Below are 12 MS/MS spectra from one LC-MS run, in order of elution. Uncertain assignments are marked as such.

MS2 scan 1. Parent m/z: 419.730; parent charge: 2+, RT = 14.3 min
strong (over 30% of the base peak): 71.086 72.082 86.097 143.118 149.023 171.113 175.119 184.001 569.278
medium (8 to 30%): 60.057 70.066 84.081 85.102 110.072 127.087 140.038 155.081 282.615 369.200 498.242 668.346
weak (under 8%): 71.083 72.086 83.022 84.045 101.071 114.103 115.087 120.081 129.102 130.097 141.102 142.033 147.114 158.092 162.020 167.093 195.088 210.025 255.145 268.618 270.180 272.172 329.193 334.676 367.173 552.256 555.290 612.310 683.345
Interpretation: GLVAEGHR - 0.98
Elemental formula: C35H59N13O11
Intensity explained: 59%
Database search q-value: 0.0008
Peak annotations:
mz,ion
72.082,immonium V
84.045,immonium E-H2O
86.097,immonium L/I
110.072,immonium H
143.118,a2
158.092,y1-NH3
167.093,internal GH-CO
171.113,b2
175.119,y1
195.088,internal GH
270.180,b3
334.676,y6 2+
369.200,y3
498.242,y4
552.256,y5-NH3
569.278,y5
668.346,y6

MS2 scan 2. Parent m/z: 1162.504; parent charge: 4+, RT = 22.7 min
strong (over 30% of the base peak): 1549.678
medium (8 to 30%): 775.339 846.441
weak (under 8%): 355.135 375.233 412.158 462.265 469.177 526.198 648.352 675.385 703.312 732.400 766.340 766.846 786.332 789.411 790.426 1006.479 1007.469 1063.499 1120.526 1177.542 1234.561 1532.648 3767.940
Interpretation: DVDLTAPDGSLC(cam)SFATTDDFYDDPC(cam)FDSPDLRFFEDLDPR - 0.60
Peak annotations:
mz,ion
1063.499,y17 2+
1177.542,y9-NH3
1549.678,b15

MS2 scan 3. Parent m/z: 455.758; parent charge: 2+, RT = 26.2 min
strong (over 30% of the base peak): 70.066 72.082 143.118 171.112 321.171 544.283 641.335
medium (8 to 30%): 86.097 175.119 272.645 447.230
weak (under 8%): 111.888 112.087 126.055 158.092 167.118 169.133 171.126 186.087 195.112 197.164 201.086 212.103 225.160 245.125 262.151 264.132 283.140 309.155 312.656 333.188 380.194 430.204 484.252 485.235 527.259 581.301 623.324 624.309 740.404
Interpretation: GLVPPNASR - 0.99
Elemental formula: C39H67N13O12
Intensity explained: 95%
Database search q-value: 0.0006
Peak annotations:
mz,ion
70.066,immonium P
72.082,immonium V
86.097,immonium L/I
112.087,immonium R-NH3
143.118,a2
158.092,y1-NH3
167.118,internal PP-CO
171.112,b2
175.119,y1
186.087,internal NA
195.112,internal PP
212.103,internal PN
245.125,y2-NH3
262.151,y2
264.132,y5-NH3 2+
272.645,y5 2+
283.140,internal PNA
309.155,internal PPN
312.656,y6-NH3 2+
321.171,y6 2+
333.188,y3
380.194,internal PPNA
430.204,y4-NH3
447.230,y4
527.259,y5-NH3
544.283,y5
623.324,y6-H2O
624.309,y6-NH3
641.335,y6
740.404,y7

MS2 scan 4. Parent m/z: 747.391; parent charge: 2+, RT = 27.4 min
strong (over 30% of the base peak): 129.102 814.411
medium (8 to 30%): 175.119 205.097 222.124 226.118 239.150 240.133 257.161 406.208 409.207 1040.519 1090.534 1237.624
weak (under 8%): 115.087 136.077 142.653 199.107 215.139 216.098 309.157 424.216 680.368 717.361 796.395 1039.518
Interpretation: KQPTPQPPVDC(cam)VK - 0.90
Elemental formula: C65H108N18O20S
Intensity explained: 83%
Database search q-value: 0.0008
Peak annotations:
mz,ion
129.102,y1-H2O
199.107,internal PT
226.118,internal QP
239.150,b2-H2O
240.133,b2-NH3
257.161,b2
406.208,y3
409.207,internal PPVD
424.216,internal QPTP
680.368,b6
717.361,y6
796.395,y7-H2O
814.411,y7
1039.518,y9
1040.519,y9 isotope
1237.624,y11

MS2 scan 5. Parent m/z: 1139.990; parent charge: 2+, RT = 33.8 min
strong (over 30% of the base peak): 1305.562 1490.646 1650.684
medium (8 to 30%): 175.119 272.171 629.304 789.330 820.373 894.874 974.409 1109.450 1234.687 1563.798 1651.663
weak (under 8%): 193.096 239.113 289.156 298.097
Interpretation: GYIGTHC(cam)GQPVC(cam)ESGC(cam)LNGGR - 0.90
Elemental formula: C91H143N31O32S3
Intensity explained: 76%
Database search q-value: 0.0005
Peak annotations:
mz,ion
175.119,y1
193.096,a2
239.113,internal TH
298.097,internal HC(cam)
629.304,b6
789.330,b7
820.373,y8
974.409,b9
1109.450,y10
1305.562,y12
1490.646,y14
1650.684,y15

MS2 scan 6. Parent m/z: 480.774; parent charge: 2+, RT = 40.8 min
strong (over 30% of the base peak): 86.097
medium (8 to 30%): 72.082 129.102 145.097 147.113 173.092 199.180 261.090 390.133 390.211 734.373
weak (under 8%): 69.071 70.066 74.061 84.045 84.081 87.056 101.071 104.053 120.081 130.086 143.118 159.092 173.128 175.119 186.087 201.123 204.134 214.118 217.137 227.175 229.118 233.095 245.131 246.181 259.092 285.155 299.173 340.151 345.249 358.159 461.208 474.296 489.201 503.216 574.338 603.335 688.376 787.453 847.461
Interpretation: IIMEEVVK - 0.99
Elemental formula: C43H77N9O13S
Intensity explained: 71%
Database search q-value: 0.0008
Peak annotations:
mz,ion
72.082,immonium V
84.045,immonium E-H2O
84.081,immonium K-NH3
86.097,immonium L/I
104.053,immonium M
129.102,y1-H2O
130.086,y1-NH3
147.113,y1
199.180,a2
201.123,internal EV-CO
217.137,internal IM-CO
227.175,b2
229.118,internal EV
233.095,internal ME-CO
245.131,internal IM
246.181,y2
259.092,internal EE
261.090,internal ME
340.151,internal EEV-H2O
345.249,y3
358.159,internal EEV
390.133,internal MEE
474.296,y4
489.201,internal MEEV
503.216,internal IMEE
603.335,y5
734.373,y6
847.461,y7

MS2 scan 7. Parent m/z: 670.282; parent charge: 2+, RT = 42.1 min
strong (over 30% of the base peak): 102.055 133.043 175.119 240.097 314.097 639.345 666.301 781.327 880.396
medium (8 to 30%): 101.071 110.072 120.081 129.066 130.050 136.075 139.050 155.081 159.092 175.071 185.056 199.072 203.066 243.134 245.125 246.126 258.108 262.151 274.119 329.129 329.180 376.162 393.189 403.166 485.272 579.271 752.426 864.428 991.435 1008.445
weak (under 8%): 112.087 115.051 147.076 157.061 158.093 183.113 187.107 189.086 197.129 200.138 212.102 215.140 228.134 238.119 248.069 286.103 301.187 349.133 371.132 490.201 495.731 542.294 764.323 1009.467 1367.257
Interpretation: DSEQVDSWMSR - 0.99
Elemental formula: C54H82N16O22S
Intensity explained: 59%
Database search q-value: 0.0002
Peak annotations:
mz,ion
101.071,immonium Q
102.055,immonium E
112.087,immonium R-NH3
158.093,y1-NH3
159.092,immonium W
175.071,a2
175.119,y1
185.056,b2-H2O
200.138,internal QV-CO
203.066,b2
228.134,internal QV
240.097,internal EQ-H2O
245.125,y2-NH3
246.126,internal SW-CO
258.108,internal EQ
262.151,y2
274.119,internal SW
314.097,b3-H2O
376.162,y3-NH3
393.189,y3
495.731,y8-H2O 2+
579.271,y4
666.301,y5
781.327,y6
880.396,y7
991.435,y8-NH3
1008.445,y8
Likely also present: VSC(cam)LEIPGPSGPK [z=2] - b2 187.107, y3 301.187, y5 485.272, y6 542.294, y7 639.345, y8 752.426

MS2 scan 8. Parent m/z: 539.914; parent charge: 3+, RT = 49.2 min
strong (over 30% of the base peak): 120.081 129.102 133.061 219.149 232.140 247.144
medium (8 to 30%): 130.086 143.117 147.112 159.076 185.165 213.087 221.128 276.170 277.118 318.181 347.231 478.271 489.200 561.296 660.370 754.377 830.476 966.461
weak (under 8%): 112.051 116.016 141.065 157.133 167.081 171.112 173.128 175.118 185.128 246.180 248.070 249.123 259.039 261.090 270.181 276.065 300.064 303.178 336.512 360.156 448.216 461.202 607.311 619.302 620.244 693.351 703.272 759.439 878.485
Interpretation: DC(cam)TFKPDFEMTVK - 0.99
Elemental formula: C71H108N16O23S2
Intensity explained: 39%
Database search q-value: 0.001
Peak annotations:
mz,ion
120.081,immonium F
129.102,y1-H2O
130.086,y1-NH3
147.112,y1
246.180,y2
248.070,a2
276.065,b2
347.231,y3
360.156,internal PDF
478.271,y4
489.200,internal PDFE
607.311,y5
754.377,y6
966.461,y8
Likely also present: VFAVVITDGR [z=2] - y1 175.118, y2 232.140, b2 247.144, b3 318.181, y4 448.216, y5 561.296, y6 660.370, y7 759.439, y8 830.476

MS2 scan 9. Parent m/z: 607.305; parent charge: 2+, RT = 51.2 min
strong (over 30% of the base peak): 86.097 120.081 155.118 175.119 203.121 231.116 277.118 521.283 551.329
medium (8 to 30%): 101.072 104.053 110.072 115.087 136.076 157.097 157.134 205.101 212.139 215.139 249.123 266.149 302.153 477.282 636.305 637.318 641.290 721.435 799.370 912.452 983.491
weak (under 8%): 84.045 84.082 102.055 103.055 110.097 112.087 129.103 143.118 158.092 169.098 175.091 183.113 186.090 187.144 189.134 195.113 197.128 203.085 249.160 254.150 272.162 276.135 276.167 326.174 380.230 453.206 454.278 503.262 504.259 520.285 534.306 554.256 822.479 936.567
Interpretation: VMALYDFQAR - 0.99
Elemental formula: C55H84N14O15S
Intensity explained: 53%
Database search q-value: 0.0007
Peak annotations:
mz,ion
84.045,immonium Q-NH3
86.097,immonium L/I
101.072,immonium Q
104.053,immonium M
112.087,immonium R-NH3
120.081,immonium F
136.076,immonium Y
158.092,y1-NH3
175.091,internal MA-CO
175.119,y1
203.085,internal MA
203.121,a2
231.116,b2
276.135,internal FQ
302.153,b3
504.259,y4-NH3
521.283,y4
636.305,y5
799.370,y6
912.452,y7
983.491,y8

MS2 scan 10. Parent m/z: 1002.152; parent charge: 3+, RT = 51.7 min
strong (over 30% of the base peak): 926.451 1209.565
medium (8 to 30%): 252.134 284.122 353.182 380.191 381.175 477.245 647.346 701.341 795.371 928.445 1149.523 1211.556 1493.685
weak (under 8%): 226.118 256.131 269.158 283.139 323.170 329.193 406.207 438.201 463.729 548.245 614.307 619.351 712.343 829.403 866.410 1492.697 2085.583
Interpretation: GLPGPPGAPGPQGFQGPPGEPGEPGASGPMGPR - 0.90
Elemental formula: C132H198N38O41S
Intensity explained: 80%
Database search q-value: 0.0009
Peak annotations:
mz,ion
226.118,internal PQ
252.134,internal PGP
283.139,internal GPQ
284.122,internal PGE
323.170,internal PPGA
329.193,y3
380.191,internal PGPQ
381.175,internal PPGE
406.207,internal PGPPG
438.201,internal PGEPG
463.729,y10 2+
477.245,internal PGPPGA
548.245,y12-NH3 2+
614.307,y6
647.346,b8
701.341,y7
795.371,y17 2+
829.403,y9
926.451,y10
1209.565,y13
1492.697,y16

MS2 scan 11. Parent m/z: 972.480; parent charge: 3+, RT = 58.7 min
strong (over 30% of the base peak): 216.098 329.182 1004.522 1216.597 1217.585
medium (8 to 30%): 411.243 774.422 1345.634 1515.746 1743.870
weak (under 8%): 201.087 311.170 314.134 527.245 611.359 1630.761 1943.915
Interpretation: SQLVSGEATVAELDGLEPDTEYTVHVR - 0.90
Elemental formula: C125H199N33O47
Intensity explained: 87%
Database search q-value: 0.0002
Peak annotations:
mz,ion
201.087,internal EA
216.098,b2
311.170,b3-H2O
314.134,internal PDT
329.182,b3
411.243,y3
611.359,y5
774.422,y6
1004.522,y8
1216.597,y10
1345.634,y11
1515.746,y13
1630.761,y14
1743.870,y15
1943.915,y17

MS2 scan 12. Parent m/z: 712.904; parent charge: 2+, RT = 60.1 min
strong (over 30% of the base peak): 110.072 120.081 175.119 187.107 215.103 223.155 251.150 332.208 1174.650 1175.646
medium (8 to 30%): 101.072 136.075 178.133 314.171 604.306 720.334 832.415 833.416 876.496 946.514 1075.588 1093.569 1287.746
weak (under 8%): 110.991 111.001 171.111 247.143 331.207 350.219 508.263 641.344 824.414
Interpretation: HLVAQLAQEIFR - 0.90
Elemental formula: C65H105N19O17
Intensity explained: 61%
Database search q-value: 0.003
Peak annotations:
mz,ion
101.072,immonium Q
110.072,immonium H
120.081,immonium F
171.111,internal VA
175.119,y1
223.155,a2
251.150,b2
332.208,b3-H2O
350.219,b3
876.496,y7
1075.588,y9
1174.650,y10
1175.646,y10 isotope
1287.746,y11

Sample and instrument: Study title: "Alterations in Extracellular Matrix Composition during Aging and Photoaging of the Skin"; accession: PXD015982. The material is from Homo sapiens. The study examines how intrinsic aging and photoaging change the proteomic composition of the human dermal extracellular matrix. Skin from six donors in two groups (likely young and aged) was sampled at the hip, the inner arm (sun-protected) and the forearm (sun-exposed). Each sample was split into sequential cellular, soluble ECM and insoluble ECM fractions, which were analysed separately. Experimental condition: material: skin, forearm (sun-exposed). Digestion: trypsin. Measured on LTQ Orbitrap Velos.